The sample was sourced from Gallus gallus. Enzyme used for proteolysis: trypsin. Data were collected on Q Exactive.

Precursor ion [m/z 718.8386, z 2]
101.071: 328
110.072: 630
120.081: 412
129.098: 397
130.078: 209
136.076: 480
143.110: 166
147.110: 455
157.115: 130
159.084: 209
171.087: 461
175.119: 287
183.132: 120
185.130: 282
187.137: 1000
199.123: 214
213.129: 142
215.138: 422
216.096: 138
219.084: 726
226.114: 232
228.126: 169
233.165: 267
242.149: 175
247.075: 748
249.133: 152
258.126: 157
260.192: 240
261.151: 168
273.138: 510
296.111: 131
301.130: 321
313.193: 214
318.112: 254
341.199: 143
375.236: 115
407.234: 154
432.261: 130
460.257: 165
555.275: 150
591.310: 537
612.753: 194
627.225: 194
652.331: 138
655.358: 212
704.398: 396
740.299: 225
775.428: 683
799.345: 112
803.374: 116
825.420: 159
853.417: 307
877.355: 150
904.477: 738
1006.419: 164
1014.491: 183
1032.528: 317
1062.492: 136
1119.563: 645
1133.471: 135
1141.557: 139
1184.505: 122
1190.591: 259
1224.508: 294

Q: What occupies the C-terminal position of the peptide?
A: R, arginine.

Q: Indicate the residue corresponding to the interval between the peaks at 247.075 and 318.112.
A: The gap amounts to 71.037; the matching residue is alanine (A) at residue mass 71.037.

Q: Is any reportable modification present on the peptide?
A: No reportable modification.

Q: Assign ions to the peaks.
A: 175.119 y1 | 375.236 y3 | 591.310 y5 | 704.398 y6 | 775.428 y7 | 904.477 y8 | 1032.528 y9 | 1119.563 y10 | 1190.591 y11 | 247.075 b2 | 318.112 b3 | 101.071 Imm-Q

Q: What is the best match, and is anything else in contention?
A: DMASQEALSELSR
How sure: secure

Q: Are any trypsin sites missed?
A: The peptide contains none.

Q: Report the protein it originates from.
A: Nuclear mitotic apparatus protein (NUMA, D8MIU8), residues 542 to 554.

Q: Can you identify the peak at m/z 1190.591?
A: Ion y11 is the peak at m/z 1190.591: the last 11 residues (ASQEALSELSR), charge 1+.

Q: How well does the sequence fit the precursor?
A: m/z (calc) = 718.8379; error = +0.9 ppm.